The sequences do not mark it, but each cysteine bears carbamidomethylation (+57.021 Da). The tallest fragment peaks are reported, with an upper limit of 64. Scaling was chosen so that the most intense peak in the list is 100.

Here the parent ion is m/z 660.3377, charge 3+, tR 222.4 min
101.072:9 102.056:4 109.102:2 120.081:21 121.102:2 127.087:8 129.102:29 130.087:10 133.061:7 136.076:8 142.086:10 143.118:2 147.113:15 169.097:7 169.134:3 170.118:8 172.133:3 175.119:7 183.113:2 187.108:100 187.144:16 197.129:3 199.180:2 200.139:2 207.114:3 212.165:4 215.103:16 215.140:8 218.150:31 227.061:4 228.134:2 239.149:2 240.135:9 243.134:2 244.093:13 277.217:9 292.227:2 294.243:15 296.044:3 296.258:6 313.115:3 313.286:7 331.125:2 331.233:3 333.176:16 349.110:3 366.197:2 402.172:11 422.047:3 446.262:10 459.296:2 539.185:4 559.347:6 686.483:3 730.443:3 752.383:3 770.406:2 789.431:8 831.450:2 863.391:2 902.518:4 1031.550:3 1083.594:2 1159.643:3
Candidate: DVDQSFQKELETLLDAK, probability 0.99
Share of listed intensity explained: 65%
Cleavages seen: 10 of 16
Source protein: Guanylate-binding protein 5 (GBP5, Q96PP8)
Protein positions: 373-389
Organism: Homo sapiens
Stretches of unproven order: D1-V2, D3-Q7, E11-T12
Assignments: 147.113 -> y1+ | 218.150 -> y2+ | 333.176 -> y3+ | 446.262 -> y4+ | 559.347 -> y5+ | 789.431 -> y7+ | 902.518 -> y8+ | 1031.550 -> y9+ | 1159.643 -> y10+ | 215.103 -> b2+ | 129.102 -> y1-H2O+ | 130.087 -> y1-NH3+ | 200.139 -> y2-H2O+ | 187.108 -> a2+ | 187.144 -> internal-TL-CO | 197.129 -> internal-TL-H2O | 215.140 -> internal-TL | 243.134 -> internal-EL | 244.093 -> internal-DQ | 313.115 -> internal-DQS-H2O | 331.125 -> internal-DQS | 101.072 -> imm Q | 102.056 -> imm E | 120.081 -> imm F

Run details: Derived from Homo sapiens. Conditions of this sample: material: peripheral blood mononuclear cells; treatment: inflammatory stimulation; extract: cytoplasmic protein fraction; method: Q Exactive, shotgun LC-MS/MS. Digestion: trypsin. Precursors were fragmented using HCD.